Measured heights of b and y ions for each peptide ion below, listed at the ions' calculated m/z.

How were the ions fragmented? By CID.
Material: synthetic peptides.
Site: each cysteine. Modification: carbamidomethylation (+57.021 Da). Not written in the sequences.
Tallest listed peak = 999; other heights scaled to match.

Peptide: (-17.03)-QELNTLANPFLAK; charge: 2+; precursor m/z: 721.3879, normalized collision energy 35
218.1499 20 y2
331.2340 40 y3
354.1660 10 b3
468.2089 40 b4
544.8086 40 y10 2+
569.2566 300 b5
575.3552 360 y5
601.3506 50 y11 2+
682.3406 360 b6
689.3981 589 y6
753.3777 360 b7
760.4352 999 y7
867.4207 110 b8
873.5193 240 y8
974.5670 120 y9
1088.6099 10 y10
1111.5419 30 b10
1224.6259 100 b11
1295.6631 90 b12

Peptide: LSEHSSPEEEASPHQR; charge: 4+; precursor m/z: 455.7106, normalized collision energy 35
175.1190 10 y1
201.1234 50 b2
220.6219 30 y3 2+
269.1483 100 y4 2+
303.1775 70 y2
312.6642 150 y5 2+
318.4860 30 y8 3+
321.1481 30 b6 2+
348.1828 160 y6 2+
369.6745 50 b7 2+
393.8511 999 y10 3+
412.7041 140 y7 2+
422.8618 40 y11 3+
434.1958 250 b8 2+
440.2365 50 y3
467.2249 20 b4
477.2254 250 y8 2+
497.5588 70 y13 3+
498.7171 90 b9 2+
537.2892 100 y4
540.5730 230 y14 3+
541.7467 140 y9 2+
549.2411 10 b15 3+
554.2569 50 b5
569.5837 969 y15 3+
590.2731 410 y10 2+
598.7570 20 b11 2+
624.3212 80 y5
633.7891 40 y11 2+
641.2889 210 b6
642.2729 80 b12 2+
677.3051 40 y12 2+
695.3583 30 y6
867.3843 30 b8

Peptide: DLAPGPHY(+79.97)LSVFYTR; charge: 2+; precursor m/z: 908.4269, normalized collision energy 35
439.2299 20 y3
586.2984 50 y4
633.2894 10 y9 2+
681.8157 50 y10 2+
685.3668 20 y5
710.3265 70 y11 2+
758.8528 999 y12 2+
772.3988 30 y6
794.3714 180 y13 2+
850.9135 160 y14 2+
885.4828 30 y7
931.3710 30 b8
1044.4551 20 b9
1128.5126 20 y8
1230.5554 20 b11
1362.6243 20 y10
1377.6239 10 b12
1419.6456 10 y11
1516.6985 20 y12

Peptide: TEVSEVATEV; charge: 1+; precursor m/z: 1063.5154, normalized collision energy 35
330.1660 33 b3
518.2820 50 y5
546.2406 50 b5
645.3090 233 b6
647.3246 33 y6
716.3461 250 b7
734.3567 33 y7
817.3938 250 b8
833.4251 33 y8
946.4364 999 b9